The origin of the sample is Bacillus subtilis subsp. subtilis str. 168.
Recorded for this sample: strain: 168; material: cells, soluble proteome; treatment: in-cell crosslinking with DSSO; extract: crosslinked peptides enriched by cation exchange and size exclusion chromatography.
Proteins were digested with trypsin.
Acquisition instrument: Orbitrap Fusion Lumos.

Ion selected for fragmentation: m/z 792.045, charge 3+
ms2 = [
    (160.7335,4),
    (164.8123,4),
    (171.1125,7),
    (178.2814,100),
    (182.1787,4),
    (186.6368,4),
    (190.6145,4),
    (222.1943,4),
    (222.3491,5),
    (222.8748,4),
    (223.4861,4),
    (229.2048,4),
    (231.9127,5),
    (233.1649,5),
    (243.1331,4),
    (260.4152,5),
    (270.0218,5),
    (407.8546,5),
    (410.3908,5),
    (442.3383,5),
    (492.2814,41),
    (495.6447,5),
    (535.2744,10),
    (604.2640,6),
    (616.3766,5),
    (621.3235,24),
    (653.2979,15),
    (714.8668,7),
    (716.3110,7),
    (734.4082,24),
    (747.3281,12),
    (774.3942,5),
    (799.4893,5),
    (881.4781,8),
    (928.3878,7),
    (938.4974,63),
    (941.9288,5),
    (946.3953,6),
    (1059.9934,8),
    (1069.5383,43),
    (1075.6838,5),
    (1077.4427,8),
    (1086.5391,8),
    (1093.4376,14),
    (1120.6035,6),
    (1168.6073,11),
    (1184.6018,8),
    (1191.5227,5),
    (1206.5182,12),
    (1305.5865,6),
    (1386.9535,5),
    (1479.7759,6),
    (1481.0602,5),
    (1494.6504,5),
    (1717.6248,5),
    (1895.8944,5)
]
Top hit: GISEEEATEM[Oxidation]IVMGFIEPFTK
Confidence: high
Modified residues: oxidation on M10 | Elemental formula: C105H164N22O36S2 | Theoretical neutral mass: 2373.1120 Da | Matched intensity: 49% | Source protein: Iron-sulfur cluster assembly protein SufB (sufB, O32162) | Observed mass: 2373.113 Da
Peak assignments: b2 at 171.1125 | int(IE) at 243.1331 | y4 at 492.2814 | y9²⁺ at 535.2744 | y5 at 621.3235 | y12²⁺ at 714.8668 | b7 at 716.3110 | y6 at 734.4082 | y7 at 881.4781 | b9-H2O at 928.3878 | y8 at 938.4974 | b9 at 946.3953 | y9 at 1069.5383 | b10 at 1093.4376 | y10 at 1168.6073 | b11 at 1206.5182 | b12 at 1305.5865